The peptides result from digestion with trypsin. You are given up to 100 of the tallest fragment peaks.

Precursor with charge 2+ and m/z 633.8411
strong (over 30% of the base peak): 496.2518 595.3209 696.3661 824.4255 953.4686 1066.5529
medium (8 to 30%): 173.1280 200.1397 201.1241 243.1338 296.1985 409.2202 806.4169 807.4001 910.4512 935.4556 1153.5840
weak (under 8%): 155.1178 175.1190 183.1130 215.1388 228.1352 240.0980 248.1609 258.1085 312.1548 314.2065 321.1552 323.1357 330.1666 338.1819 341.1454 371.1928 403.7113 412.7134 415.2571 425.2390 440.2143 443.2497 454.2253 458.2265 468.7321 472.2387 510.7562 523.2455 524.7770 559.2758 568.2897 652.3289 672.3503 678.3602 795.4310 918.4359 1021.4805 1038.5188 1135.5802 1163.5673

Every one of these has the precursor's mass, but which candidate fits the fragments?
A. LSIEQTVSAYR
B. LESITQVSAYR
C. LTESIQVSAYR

Select A (LSIEQTVSAYR). Matched b and y ions: 15 for A, 12 for B and 8 for C.

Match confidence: 99%
Peak labels: 175.1190 is y(1) | 338.1819 is y(2) | 409.2202 is y(3) | 496.2518 is y(4) | 595.3209 is y(5) | 696.3661 is y(6) | 824.4255 is y(7) | 412.7134 is y(7)^2 | 953.4686 is y(8) | 1066.5529 is y(9) | 1153.5840 is y(10) | 201.1241 is b(2) | 314.2065 is b(3) | 443.2497 is b(4) | 672.3503 is b(6) | 321.1552 is y(2)-NH3 | 678.3602 is y(6)-H2O | 806.4169 is y(7)-H2O | 807.4001 is y(7)-NH3 | 403.7113 is y(7)-H2O^2 | 935.4556 is y(8)-H2O | 524.7770 is y(9)-H2O^2 | 1135.5802 is y(10)-H2O | 568.2897 is y(10)-H2O^2 | 183.1130 is b(2)-H2O | 296.1985 is b(3)-H2O | 425.2390 is b(4)-H2O | 173.1280 is a(2) | 415.2571 is a(4) | 215.1388 is int(IE-CO) | 240.0980 is int(EQ-H2O) | 243.1338 is int(IE) | 258.1085 is int(EQ) | 312.1548 is int(SIE-H2O) | 330.1666 is int(SIE) | 371.1928 is int(IEQ) | 458.2265 is int(SIEQ) | 472.2387 is int(IEQT)